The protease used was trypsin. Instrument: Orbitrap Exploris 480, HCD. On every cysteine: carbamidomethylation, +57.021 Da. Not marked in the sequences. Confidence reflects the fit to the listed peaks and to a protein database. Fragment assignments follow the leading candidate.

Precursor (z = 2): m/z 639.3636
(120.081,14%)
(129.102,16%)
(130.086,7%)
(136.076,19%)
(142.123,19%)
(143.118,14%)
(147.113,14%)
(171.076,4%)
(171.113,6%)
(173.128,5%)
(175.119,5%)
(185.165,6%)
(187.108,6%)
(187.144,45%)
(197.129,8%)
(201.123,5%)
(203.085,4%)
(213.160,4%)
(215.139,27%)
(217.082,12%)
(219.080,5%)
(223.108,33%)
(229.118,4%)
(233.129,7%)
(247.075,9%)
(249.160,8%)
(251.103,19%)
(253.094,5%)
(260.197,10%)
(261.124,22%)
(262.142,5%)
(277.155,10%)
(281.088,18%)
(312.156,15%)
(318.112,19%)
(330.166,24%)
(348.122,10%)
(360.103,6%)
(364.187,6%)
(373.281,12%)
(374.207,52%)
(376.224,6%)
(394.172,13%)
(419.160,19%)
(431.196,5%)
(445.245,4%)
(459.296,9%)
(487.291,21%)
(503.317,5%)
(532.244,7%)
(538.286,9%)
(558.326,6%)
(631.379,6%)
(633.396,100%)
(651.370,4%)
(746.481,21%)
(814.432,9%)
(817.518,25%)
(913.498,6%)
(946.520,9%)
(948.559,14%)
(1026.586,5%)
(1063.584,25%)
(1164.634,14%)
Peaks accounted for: 129.102 is y1-H2O+; 130.086 is y1-NH3+; 136.076 is immonium Y; 147.113 is y1+; 187.144 is a2+; 197.129 is b2-H2O+; 203.085 is MA internal; 215.139 is b2+; 217.082 is TD internal; 219.080 is DM-CO internal; 233.129 is PY-CO internal; 247.075 is DM internal; 249.160 is YL-CO internal; 260.197 is y2+; 261.124 is PY internal; 277.155 is YL internal; 312.156 is b3-H2O+; 318.112 is DMA internal; 330.166 is b3+; 348.122 is TDM internal; 373.281 is y3+; 374.207 is IPY internal; 419.160 is TDMA internal; 431.196 is DMAI internal; 445.245 is AIPY internal; 487.291 is IPYL internal; 532.244 is b5+; 633.396 is y5+; 746.481 is y6+; 817.518 is y7+; 948.559 is y8+; 1063.584 is y9+; 1164.634 is y10+
What it could be:
1) ITDMAIPYLIK	firm, 99%
Elemental formula: C60H100N12O16S | Precursor mass error: +2.0 ppm | Bonds covered: 9 of 10 | Neutral mass: 1276.713 Da | Order not fixed by the main ion series: P7-Y8